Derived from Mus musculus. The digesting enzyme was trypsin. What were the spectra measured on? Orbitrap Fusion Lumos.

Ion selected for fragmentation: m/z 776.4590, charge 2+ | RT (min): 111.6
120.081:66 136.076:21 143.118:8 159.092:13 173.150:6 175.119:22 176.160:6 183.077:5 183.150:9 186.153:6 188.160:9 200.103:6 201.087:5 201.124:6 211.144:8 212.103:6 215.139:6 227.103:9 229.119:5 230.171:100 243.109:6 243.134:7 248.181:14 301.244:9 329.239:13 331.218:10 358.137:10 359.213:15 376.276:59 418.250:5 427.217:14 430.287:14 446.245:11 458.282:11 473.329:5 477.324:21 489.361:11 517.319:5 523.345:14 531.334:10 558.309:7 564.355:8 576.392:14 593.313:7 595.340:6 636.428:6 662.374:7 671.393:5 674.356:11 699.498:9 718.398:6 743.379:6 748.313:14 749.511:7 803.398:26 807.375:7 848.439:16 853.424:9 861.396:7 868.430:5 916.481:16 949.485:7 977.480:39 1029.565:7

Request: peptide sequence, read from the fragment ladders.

In neutral form, the 2+ precursor at m/z 776.4590 has a mass of 1550.903 Da.

y series from the C-terminal end, starting value H2O + H+ (19.018):
y1 376.276: +357.258 = K(+229.16)
y2 523.345: +147.069 = F
y3 636.428: +113.083 = L/I
y4 749.511: +113.083 = L/I
From the last y ion to the whole peptide (MH+): 802.40 = a gap that this step does not resolve

b series (read from the N-terminus; start 1.007, a proton):
b1 359.213: +358.206 = E with the terminal +229.16
b2 446.245: +87.032 = S
b4 674.356: +228.111 = a gap, perhaps D + L/I, or E + V, or M + P
b5 803.398: +129.042 = E
b6 916.481: +113.083 = L/I
b7 1029.565: +113.084 = L/I
Delta (MH+ - H2O - last b): 504.34 = a gap, perhaps F + K(+229.16)

Partial sequence: [+229.1629]-ES<228.111>ELLFK[+229.1629]. L = Leu or Ile.

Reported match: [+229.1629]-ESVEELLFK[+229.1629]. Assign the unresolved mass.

228.111 = VE (calculated 228.111)
The peptide's calculated mass is 1550.896 Da.

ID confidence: secure
Annotation: 376.276 [y1], 523.345 [y2], 636.428 [y3], 749.511 [y4], 359.213 [b1], 446.245 [b2], 674.356 [b4], 803.398 [b5], 916.481 [b6], 1029.565 [b7], 331.218 [a1], 418.250 [a2], 517.319 [a3], 120.081 [F immonium], 230.171 [intact tag]